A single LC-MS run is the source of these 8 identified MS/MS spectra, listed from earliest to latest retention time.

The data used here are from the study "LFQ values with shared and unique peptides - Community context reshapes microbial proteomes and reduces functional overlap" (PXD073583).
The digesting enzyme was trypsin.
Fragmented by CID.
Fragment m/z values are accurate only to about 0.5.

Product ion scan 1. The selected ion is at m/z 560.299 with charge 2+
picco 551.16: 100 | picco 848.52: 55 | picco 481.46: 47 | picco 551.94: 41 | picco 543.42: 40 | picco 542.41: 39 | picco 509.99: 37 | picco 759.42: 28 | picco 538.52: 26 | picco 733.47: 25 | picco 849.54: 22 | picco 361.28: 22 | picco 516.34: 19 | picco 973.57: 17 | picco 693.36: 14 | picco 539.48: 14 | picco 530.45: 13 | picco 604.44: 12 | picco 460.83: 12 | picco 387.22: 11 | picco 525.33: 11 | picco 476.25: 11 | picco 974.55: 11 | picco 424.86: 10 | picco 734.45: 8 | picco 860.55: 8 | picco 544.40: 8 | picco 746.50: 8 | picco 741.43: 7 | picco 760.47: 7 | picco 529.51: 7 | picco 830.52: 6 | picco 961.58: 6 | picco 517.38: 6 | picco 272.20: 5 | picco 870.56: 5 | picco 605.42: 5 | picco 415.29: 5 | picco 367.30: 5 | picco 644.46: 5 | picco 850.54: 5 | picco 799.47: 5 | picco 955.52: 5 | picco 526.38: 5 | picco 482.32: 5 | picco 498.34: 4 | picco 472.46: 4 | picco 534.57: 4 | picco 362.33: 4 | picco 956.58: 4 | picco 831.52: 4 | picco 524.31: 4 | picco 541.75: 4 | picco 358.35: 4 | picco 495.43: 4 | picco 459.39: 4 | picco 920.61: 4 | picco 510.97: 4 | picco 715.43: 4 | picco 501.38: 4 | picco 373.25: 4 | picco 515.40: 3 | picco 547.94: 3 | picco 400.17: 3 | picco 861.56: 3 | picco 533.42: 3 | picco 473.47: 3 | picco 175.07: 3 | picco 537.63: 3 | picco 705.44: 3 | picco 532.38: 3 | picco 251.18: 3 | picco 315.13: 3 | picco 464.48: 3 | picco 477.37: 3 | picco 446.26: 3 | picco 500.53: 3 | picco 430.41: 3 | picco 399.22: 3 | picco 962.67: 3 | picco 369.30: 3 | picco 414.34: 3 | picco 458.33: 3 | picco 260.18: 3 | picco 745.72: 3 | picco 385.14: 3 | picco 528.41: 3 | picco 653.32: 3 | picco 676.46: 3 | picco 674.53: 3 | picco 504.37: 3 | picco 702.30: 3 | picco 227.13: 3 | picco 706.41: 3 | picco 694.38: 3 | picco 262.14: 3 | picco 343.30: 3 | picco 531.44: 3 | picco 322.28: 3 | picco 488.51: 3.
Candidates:
1. TGIDEKDTIK (0.99)
Bond coverage: 9 of 9
Fragment assignments: 260.18 is y2+ | 272.20 is b3+ | 343.30 is y3-H2O+ | 361.28 is y3+ | 362.33 is y3+ isotope | 369.30 is b4-H2O+ | 387.22 is b4+ | 424.86 is y7++ | 458.33 is y4-H2O+ | 476.25 is y4+ | 477.37 is y4+ isotope | 481.46 is y8++ | 498.34 is b5-H2O+ | 509.99 is y9++ | 516.34 is b5+ | 517.38 is b5+ isotope | 551.16 is precursor-H2O++ | 604.44 is y5+ | 605.42 is y5+ isotope | 644.46 is b6+ | 715.43 is y6-H2O+ | 733.47 is y6+ | 734.45 is y6+ isotope | 741.43 is b7-H2O+ | 759.42 is b7+ | 760.47 is b7+ isotope | 830.52 is y7-H2O+ | 848.52 is y7+ | 849.54 is y7+ isotope | 860.55 is b8+ | 861.56 is b8+ isotope | 955.52 is b9-H2O+ | 961.58 is y8+ | 962.67 is y8+ isotope | 973.57 is b9+ | 974.55 is b9+ isotope

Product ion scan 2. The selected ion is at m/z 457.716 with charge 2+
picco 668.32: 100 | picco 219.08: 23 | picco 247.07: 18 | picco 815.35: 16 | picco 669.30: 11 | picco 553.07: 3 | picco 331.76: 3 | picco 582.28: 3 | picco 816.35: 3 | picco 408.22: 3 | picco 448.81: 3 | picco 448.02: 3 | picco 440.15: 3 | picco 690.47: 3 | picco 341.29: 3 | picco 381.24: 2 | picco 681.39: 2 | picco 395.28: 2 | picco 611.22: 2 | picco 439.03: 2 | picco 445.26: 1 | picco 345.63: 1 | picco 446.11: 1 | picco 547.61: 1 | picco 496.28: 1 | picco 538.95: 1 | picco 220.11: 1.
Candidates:
1. VFGDDAYK (0.99)
Bond coverage: 3 of 7
Fragment assignments: 219.08 is a2+ | 247.07 is b2+ | 381.24 is y3+ | 408.22 is y7++ | 448.81 is precursor-H2O++ | 668.32 is y6+ | 669.30 is y6+ isotope | 815.35 is y7+ | 816.35 is y7+ isotope

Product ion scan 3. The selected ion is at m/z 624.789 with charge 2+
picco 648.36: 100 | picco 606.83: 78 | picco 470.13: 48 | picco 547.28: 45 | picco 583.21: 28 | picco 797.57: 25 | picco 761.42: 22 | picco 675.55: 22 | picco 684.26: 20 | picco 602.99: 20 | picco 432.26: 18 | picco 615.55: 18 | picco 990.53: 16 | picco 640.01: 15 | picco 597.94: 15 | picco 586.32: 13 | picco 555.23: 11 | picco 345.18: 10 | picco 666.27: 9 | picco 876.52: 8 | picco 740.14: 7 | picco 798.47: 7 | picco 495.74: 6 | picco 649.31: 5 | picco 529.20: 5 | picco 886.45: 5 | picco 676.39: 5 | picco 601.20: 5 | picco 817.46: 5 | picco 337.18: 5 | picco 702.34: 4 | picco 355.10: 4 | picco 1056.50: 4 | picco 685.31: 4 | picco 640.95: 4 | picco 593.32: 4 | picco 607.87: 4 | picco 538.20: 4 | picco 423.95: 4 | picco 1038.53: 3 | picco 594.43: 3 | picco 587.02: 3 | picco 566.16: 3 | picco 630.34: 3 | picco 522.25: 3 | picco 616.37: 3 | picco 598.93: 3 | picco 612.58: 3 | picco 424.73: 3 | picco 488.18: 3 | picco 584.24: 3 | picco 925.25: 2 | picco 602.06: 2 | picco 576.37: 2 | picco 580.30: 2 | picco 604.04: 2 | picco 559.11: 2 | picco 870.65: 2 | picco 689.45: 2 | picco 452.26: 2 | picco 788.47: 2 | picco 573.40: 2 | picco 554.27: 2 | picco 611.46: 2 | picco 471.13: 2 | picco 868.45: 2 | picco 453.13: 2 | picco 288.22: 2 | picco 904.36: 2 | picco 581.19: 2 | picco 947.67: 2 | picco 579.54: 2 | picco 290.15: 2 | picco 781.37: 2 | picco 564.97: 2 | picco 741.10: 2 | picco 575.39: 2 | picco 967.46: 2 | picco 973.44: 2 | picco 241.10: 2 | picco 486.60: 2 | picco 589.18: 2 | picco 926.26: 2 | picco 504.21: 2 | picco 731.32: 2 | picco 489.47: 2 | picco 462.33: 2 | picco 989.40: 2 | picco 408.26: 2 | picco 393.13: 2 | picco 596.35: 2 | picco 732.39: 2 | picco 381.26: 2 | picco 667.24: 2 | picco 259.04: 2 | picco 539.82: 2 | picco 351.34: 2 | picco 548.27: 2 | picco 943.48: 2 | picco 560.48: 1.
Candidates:
1. EENDLTDSGLR (0.99)
Bond coverage: 6 of 10
Fragment assignments: 345.18 is y3+ or a3+ | 355.10 is b3-H2O+ | 432.26 is y4+ | 470.13 is b4-H2O+ | 488.18 is b4+ | 495.74 is y9++ | 529.20 is y5-H2O+ | 547.28 is y5+ | 548.27 is y5+ isotope | 583.21 is b5-H2O+ | 601.20 is b5+ | 602.06 is b5+ isotope | 615.55 is precursor-H2O++ | 630.34 is y6-H2O+ | 648.36 is y6+ | 649.31 is y6+ isotope | 684.26 is b6-H2O+ | 702.34 is b6+ | 761.42 is y7+ | 817.46 is b7+ | 876.52 is y8+ | 990.53 is y9+ | 1056.50 is b10-H2O+

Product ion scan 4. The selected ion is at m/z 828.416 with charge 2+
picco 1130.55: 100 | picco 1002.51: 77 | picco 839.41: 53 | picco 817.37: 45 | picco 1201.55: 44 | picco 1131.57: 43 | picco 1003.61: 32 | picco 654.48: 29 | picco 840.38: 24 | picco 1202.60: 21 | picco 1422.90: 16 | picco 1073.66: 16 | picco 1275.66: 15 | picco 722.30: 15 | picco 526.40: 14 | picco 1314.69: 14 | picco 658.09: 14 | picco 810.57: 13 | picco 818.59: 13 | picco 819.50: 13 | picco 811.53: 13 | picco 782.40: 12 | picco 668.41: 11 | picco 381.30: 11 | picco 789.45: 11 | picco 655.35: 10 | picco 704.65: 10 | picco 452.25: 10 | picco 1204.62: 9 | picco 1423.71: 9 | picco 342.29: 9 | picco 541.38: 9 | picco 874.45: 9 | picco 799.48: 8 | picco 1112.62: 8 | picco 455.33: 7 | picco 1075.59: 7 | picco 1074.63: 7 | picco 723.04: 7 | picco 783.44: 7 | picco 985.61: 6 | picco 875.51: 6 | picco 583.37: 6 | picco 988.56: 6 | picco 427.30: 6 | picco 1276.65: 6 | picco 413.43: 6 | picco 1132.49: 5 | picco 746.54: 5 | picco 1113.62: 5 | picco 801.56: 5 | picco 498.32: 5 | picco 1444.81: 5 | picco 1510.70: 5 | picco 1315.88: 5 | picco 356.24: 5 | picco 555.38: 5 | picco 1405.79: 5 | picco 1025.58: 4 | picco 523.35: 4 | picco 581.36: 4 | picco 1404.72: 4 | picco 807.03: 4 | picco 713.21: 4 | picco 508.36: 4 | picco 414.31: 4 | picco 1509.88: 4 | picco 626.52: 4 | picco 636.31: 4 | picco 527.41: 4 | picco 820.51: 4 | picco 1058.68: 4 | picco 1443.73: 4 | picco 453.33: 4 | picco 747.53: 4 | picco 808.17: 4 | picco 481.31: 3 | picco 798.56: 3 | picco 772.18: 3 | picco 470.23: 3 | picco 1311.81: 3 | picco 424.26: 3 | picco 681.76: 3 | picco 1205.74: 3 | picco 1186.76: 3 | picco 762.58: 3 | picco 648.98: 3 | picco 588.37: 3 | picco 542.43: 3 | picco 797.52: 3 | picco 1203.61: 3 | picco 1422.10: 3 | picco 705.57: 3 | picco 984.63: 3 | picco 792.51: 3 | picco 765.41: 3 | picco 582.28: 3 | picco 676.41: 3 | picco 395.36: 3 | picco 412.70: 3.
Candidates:
1. VLEIAGAYGNSEAFSK (0.99)
Bond coverage: 13 of 15
Fragment assignments: 342.29 is b3+ | 381.30 is y3+ | 427.30 is a4+ | 452.25 is y4+ | 453.33 is y4+ isotope | 455.33 is b4+ | 498.32 is a5+ | 508.36 is b5-H2O+ | 526.40 is b5+ | 527.41 is b5+ isotope | 555.38 is a6+ | 581.36 is y5+ | 583.37 is b6+ | 626.52 is a7+ | 654.48 is b7+ | 655.35 is b7+ isotope | 658.09 is y13++ | 668.41 is y6+ | 722.30 is y14++ | 765.41 is y7-NH3+ | 782.40 is y7+ | 783.44 is y7+ isotope | 799.48 is b8-H2O+ | 817.37 is b8+ | 839.41 is y8+ | 840.38 is y8+ isotope | 874.45 is b9+ | 988.56 is b10+ | 1002.51 is y9+ | 1003.61 is y9+ isotope | 1073.66 is y10+ | 1074.63 is y10+ isotope | 1075.59 is b11+ | 1112.62 is y11-H2O+ | 1130.55 is y11+ | 1131.57 is y11+ isotope | 1201.55 is y12+ | 1202.60 is y12+ isotope | 1204.62 is b12+ | 1205.74 is b12+ isotope | 1275.66 is b13+ | 1276.65 is b13+ isotope | 1314.69 is y13+ | 1315.88 is y13+ isotope | 1404.72 is b14-H2O+ | 1405.79 is b14-NH3+ | 1443.73 is y14+ | 1509.88 is b15+

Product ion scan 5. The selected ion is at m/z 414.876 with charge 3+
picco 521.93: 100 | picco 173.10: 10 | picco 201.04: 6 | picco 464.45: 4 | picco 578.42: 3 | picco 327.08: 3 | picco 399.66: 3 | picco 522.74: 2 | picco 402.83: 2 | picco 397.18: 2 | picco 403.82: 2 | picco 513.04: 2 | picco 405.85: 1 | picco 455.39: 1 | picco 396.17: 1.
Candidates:
1. SLDEMEHLIR (0.90)
Bond coverage: 4 of 9
Fragment assignments: 173.10 is a2+ | 201.04 is b2+ | 399.66 is y6++ | 464.45 is y7++ | 521.93 is y8++ | 578.42 is y9++

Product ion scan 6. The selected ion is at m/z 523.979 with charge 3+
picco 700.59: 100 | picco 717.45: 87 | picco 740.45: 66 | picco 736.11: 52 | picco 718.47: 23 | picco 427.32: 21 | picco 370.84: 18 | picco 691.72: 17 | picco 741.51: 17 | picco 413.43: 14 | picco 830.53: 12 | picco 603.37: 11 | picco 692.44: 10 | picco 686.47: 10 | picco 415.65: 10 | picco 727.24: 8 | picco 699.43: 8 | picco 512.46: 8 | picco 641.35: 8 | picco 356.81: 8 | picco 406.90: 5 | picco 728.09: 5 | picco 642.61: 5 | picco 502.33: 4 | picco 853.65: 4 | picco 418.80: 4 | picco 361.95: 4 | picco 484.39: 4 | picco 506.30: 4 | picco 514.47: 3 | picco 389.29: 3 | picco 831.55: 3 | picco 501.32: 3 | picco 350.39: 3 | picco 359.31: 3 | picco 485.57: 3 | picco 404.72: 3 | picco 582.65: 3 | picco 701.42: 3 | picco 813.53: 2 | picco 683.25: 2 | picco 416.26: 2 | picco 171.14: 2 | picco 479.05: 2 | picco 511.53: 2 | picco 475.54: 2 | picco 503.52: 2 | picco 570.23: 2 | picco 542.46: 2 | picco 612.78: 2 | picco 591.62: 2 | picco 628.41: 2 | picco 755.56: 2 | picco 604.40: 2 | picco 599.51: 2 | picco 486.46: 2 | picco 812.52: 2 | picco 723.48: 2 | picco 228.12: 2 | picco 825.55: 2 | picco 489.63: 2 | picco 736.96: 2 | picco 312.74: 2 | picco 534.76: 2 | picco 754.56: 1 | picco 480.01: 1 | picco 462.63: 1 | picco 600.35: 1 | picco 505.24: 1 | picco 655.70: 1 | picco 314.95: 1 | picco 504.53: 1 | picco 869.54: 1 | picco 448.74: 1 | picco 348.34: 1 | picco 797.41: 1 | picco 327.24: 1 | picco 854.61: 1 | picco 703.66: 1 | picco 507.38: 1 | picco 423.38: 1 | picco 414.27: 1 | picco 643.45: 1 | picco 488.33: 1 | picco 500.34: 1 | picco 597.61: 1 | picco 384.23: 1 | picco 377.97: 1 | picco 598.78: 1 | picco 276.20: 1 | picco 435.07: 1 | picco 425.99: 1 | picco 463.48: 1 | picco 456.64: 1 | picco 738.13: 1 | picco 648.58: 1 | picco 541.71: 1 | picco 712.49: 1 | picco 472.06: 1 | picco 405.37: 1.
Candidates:
1. VADKLNVINTLLEK (0.99)
Bond coverage: 8 of 13
Fragment assignments: 171.14 is b2+ | 359.31 is y6++ | 370.84 is b7++ | 389.29 is y3+ | 415.65 is y7++ | 427.32 is b8++ | 502.33 is y4+ | 603.37 is y5+ | 604.40 is y5+ isotope | 641.35 is b6+ | 699.43 is y6-H2O+ | 700.59 is y12++ | 717.45 is y6+ | 718.47 is y6+ isotope | 736.11 is y13++ | 740.45 is b7+ | 741.51 is b7+ isotope | 813.53 is y7-NH3+ | 830.53 is y7+ | 831.55 is y7+ isotope | 853.65 is b8+ | 854.61 is b8+ isotope

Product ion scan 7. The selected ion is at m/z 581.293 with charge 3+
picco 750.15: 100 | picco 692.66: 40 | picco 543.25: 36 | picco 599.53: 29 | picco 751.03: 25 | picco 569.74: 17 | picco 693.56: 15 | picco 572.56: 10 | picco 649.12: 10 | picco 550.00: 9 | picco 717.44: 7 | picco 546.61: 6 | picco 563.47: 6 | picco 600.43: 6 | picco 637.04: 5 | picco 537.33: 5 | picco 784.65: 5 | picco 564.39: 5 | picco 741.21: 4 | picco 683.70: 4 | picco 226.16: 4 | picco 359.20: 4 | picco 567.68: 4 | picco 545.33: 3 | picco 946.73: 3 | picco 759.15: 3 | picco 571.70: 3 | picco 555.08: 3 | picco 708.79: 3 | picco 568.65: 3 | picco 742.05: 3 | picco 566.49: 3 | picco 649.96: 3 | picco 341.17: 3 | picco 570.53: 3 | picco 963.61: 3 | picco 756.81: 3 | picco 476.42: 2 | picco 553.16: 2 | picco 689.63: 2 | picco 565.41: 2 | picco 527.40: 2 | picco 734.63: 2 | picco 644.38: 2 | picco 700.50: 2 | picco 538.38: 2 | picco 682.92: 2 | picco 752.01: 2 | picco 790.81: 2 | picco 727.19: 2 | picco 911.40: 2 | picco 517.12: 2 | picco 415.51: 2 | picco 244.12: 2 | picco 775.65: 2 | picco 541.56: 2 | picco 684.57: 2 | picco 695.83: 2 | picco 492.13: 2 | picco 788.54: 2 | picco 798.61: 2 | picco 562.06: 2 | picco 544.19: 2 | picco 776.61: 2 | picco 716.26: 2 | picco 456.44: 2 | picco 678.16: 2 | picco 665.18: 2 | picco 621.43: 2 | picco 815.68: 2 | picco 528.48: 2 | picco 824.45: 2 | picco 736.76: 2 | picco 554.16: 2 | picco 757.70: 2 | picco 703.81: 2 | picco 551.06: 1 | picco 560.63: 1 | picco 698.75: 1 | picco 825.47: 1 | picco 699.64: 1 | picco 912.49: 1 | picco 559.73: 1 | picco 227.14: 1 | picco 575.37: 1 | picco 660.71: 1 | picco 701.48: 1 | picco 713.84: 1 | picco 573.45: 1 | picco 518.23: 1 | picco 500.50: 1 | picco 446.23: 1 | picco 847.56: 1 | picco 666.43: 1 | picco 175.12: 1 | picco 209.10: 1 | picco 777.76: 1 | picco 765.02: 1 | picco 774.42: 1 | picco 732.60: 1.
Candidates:
1. DKDSVVFFNFRPDR (0.99)
Bond coverage: 8 of 13
Fragment assignments: 226.16 is b2-H2O+ | 341.17 is b3-H2O+ | 359.20 is b3+ | 476.42 is y7++ | 543.25 is y4+ | 544.19 is y4+ isotope | 545.33 is b5+ | 550.00 is y8++ | 599.53 is y9++ | 644.38 is b6+ | 649.12 is y10++ | 692.66 is y11++ | 750.15 is y12++ | 784.65 is b13++

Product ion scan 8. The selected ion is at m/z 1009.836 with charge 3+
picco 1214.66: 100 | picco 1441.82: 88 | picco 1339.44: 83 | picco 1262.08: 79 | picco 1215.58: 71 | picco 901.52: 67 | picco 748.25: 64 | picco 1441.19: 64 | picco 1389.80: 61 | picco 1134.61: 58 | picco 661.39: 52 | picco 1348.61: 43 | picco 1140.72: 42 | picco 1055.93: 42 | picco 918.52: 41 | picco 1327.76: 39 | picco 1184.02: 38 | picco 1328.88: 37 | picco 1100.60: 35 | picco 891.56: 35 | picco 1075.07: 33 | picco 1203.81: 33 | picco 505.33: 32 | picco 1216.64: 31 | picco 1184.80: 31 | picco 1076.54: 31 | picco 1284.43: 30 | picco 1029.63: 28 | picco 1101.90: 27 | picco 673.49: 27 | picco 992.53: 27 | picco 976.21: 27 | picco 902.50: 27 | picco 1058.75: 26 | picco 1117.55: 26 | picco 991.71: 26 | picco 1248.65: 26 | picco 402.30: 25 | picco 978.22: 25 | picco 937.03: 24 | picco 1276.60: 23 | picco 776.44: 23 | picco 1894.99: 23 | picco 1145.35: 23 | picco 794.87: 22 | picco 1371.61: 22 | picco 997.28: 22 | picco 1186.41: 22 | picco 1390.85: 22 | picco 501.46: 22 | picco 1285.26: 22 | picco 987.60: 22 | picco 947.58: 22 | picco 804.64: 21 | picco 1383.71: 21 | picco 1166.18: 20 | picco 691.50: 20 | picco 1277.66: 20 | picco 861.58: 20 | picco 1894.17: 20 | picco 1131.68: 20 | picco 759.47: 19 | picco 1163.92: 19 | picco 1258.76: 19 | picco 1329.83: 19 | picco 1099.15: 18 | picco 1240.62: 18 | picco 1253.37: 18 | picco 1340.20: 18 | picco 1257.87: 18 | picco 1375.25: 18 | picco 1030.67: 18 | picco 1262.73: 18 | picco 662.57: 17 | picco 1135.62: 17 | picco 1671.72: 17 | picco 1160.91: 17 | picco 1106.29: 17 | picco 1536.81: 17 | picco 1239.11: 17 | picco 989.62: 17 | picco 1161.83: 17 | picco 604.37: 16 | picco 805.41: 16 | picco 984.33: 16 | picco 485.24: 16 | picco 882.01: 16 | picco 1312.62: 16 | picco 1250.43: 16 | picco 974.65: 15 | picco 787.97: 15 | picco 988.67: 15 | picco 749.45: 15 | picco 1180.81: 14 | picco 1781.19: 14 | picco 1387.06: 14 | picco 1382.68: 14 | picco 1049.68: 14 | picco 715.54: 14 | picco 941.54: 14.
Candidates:
1. TVFADQDDIASLIFDEIDTGISGVTAWK (0.99)
Bond coverage: 14 of 27
Fragment assignments: 505.33 is y4+ | 604.37 is y5+ | 661.39 is y6+ | 662.57 is y6+ isotope | 748.25 is y7+ | 749.45 is y7+ isotope | 861.58 is y8+ | 882.01 is b16-H2O++ | 901.52 is y9-NH3+ | 902.50 is y9-NH3+ isotope | 918.52 is y9+ | 947.58 is b17++ | 1055.93 is b19++ | 1075.07 is b20-H2O++ | 1076.54 is b10+ | 1131.68 is b21-H2O++ | 1134.61 is y11+ | 1135.62 is y11+ isotope | 1140.72 is b21++ | 1184.02 is b22++ or y22++ | 1203.81 is b23-H2O++ | 1248.65 is a12+ | 1253.37 is b24-H2O++ | 1262.08 is b24++ | 1276.60 is b12+ | 1277.66 is b12+ isotope | 1312.62 is b25++ | 1339.44 is b26-H2O++ | 1348.61 is b26++ | 1371.61 is b13-H2O+ | 1389.80 is b13+ | 1390.85 is b13+ isotope | 1441.19 is b27++ | 1536.81 is b14+